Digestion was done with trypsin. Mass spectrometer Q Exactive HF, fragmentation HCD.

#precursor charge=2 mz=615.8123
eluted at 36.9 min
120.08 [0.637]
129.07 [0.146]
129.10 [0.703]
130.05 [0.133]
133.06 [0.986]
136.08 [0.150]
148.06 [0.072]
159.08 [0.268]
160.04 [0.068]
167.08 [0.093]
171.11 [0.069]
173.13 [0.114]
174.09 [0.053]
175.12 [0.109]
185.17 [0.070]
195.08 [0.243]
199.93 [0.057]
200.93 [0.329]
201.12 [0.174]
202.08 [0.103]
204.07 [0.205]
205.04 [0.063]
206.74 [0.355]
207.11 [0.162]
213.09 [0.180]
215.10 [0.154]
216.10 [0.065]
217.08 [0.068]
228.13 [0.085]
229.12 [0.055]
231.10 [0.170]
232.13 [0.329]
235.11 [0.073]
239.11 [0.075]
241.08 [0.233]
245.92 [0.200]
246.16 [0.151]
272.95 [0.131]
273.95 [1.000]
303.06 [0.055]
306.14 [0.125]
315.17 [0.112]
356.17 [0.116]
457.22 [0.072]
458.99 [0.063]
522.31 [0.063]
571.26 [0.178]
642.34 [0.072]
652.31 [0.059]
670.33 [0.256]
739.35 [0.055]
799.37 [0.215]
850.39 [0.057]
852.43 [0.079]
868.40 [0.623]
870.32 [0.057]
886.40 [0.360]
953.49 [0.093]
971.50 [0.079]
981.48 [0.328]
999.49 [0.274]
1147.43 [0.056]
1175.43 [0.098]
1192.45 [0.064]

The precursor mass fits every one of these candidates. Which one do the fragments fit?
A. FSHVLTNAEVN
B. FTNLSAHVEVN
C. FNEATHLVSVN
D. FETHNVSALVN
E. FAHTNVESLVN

E, sequence FAHTNVESLVN.

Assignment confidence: 99%
Peaks accounted for:
  120.08 immonium F
  133.06 y1
  215.10 y2-NH3
  232.13 y2
  315.17 int TNV
  356.17 b3
  457.22 b4
  571.26 b5
  642.34 a6
  670.33 b6
  799.37 b7
  868.40 b8-H2O
  886.40 b8
  971.50 a9
  981.48 b9-H2O
  999.49 b9